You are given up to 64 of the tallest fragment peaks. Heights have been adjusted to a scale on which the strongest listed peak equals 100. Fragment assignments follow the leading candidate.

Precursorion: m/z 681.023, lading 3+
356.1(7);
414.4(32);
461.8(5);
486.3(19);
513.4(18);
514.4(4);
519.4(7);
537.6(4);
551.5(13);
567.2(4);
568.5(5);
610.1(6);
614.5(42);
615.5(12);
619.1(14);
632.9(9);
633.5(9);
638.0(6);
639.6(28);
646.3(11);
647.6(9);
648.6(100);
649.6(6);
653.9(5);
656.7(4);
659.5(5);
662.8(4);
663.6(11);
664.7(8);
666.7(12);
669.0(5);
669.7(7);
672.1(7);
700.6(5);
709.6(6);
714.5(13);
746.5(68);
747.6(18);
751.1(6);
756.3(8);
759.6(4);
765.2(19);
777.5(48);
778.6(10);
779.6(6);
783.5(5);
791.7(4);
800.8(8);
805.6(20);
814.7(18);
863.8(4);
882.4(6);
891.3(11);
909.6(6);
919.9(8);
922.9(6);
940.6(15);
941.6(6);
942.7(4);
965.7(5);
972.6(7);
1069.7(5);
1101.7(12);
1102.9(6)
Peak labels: 414.4: y4, 513.4: y5, 614.5: y6, 777.5: y7, 940.6: y8, 1069.7: y9, 648.6: y11^2, 891.3: y15^2, 746.5: b6, 972.6: b8, 1101.7: b9, 551.5: b9^2, 632.9: b10^2, 714.5: b11^2, 765.2: b12^2, 814.7: b13^2, 919.9: b15^2, 759.6: y7-H2O, 639.6: y11-H2O^2, 805.6: b13-H2O^2, 514.4: y5+i, 615.5: y6+i, 747.6: b6+i, 778.6: y7+i, 941.6: y8+i, 1102.9: b9+i
First choice: FLKEEVPEEYYTVPLGK
Confidence in the match: very strong
Chemical formula: C97H145N19O29 | Share of listed intensity explained: 68% | Cleavages seen: 9 of 16 | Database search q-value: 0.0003 | From protein: Pyruvate dehydrogenase E1 component subunit beta (NWMN_1422, A0A0H3KGN6) | Protein positions: 179-195

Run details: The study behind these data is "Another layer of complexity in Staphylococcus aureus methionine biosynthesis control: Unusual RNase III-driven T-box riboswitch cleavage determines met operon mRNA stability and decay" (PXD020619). Derived from Staphylococcus aureus subsp. aureus str. Newman. Peptides were produced with trypsin as the protease. Method used for fragmentation: CID. Fragment tolerance: 0.5 m/z.